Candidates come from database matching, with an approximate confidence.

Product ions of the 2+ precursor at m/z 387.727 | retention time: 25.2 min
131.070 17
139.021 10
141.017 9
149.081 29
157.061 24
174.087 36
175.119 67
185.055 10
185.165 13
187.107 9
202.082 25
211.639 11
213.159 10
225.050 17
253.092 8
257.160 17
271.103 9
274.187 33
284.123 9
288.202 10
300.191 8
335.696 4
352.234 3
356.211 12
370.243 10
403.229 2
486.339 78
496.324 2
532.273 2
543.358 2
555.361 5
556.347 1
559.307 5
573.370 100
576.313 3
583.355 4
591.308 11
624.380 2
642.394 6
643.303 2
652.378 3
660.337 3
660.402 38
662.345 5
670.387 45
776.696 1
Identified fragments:
- 174.087: a2
- 175.119: y1
- 185.055: b2-17
- 185.165: internal VI-28
- 187.107: internal SV
- 202.082: b2
- 213.159: internal VI
- 257.160: y2-17
- 271.103: b3-18
- 274.187: y2
- 300.191: internal SVI
- 370.243: y3-17
- 486.339: y4
- 555.361: y5-18
- 556.347: y5-17
- 573.370: y5
- 642.394: y6-18
- 660.402: y6
Possible sequences:
1. NSSVIVR (prob. 0.99)
Modifications: none; Formula: C32H59N11O11; Share of listed intensity explained: 65%; Backbone bonds with an ion: 5 of 6; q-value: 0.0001; Species: Mus musculus; Precursor neutral mass: 773.439 Da; Stretches of unproven order: V4-I5

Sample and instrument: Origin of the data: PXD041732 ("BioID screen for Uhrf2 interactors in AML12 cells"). The specimen is from Mus musculus. Recorded for this sample: strain: AML12; material: hepatocyte cell line cells; genotype: doxycycline-inducible Uhrf2-BioID; treatment: doxycycline + MG-132; dose: doxycycline 10 ug/ml, MG-132 5 uM; medium: DMEM, 10% FBS, 1% penicillin/streptomycin, 50 uM biotin; extract: streptavidin pull-down of biotinylated proteins. Protein digestion was performed with trypsin. The measurements were made on Q Exactive HF.